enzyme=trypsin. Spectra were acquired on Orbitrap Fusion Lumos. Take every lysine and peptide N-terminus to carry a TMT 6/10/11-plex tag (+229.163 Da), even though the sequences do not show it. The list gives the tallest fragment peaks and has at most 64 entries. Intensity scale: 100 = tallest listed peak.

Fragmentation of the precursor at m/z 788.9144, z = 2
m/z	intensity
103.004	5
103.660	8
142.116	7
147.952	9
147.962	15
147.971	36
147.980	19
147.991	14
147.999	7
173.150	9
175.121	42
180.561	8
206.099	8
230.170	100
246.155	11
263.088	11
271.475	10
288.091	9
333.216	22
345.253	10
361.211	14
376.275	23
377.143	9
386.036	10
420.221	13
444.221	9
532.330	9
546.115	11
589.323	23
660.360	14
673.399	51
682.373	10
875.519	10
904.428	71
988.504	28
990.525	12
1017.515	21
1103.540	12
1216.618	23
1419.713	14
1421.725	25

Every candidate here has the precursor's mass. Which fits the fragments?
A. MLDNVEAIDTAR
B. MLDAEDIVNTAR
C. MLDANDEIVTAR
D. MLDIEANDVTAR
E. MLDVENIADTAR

Best fit: B
Matching the b and y ions to the spectrum gives 7 for A, 11 for B, 8 for C, 7 for D and 7 for E.

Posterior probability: 0.99
Annotation: y1 (175.121), cleaved tag (230.170), y2 (246.155), a1 (333.216), b1 (361.211), y4-NH3 (444.221), b3 (589.323), b4 (660.360), y6 (673.399), b6 (904.428), y9 (988.504), b7 (1017.515), y10 (1103.540), y11 (1216.618)